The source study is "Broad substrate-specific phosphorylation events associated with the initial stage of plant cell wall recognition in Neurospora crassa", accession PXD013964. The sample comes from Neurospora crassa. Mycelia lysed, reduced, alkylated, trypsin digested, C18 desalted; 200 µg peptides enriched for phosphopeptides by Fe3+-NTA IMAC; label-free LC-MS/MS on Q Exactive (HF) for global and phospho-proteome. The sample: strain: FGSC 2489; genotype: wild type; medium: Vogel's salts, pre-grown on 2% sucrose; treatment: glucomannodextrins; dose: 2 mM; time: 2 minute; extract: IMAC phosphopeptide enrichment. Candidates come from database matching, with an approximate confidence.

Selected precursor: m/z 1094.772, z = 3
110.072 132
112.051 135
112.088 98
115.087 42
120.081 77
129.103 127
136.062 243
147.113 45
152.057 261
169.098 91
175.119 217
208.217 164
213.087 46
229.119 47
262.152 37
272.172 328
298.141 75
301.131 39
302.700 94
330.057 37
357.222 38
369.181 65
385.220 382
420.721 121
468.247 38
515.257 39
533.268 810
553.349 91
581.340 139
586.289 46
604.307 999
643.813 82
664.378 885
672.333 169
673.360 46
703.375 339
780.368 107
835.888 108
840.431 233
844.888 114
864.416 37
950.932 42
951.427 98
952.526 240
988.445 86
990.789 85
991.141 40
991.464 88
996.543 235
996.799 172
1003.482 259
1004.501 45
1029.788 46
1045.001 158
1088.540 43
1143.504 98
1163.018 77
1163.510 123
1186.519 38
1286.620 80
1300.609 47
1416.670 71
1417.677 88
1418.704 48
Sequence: VERPVT(+79.97)PES(+79.97)EPDEFS(+79.97)GPGEYHVAPSSSR (secure)
PTMs: phosphorylation on T6, phosphorylation on S9 and phosphorylation on S15; Formula: C131H199N36O57P3; Bonds covered: 11 of 27; Stretches of unproven order: V1-E2, P4-V5, T6-E8, S9-G16, P17-Y20, P24-S26
Fragment ions:
  175.12 y1
  262.15 y2
  533.27 y5
  604.31 y6
  703.38 y7
  840.43 y8
  420.72 y8²⁺
  1286.62 y12
  643.81 y12²⁺
  229.12 b2
  385.22 b3
  581.34 b5
  988.45 b8
  515.26 y5-H2O
  586.29 y6-H2O
  780.37 y15-H3PO4²⁺
  844.89 y16-H3PO4²⁺
  950.93 y18-H3PO4²⁺
  664.38 b6-H3PO4
  1186.52 b10-H3PO4
  357.22 a3
  553.35 a5
  169.10 int. AP
  213.09 int. PD
  301.13 int. YH
  110.07 immonium H
  112.09 immonium R-NH3
  120.08 immonium F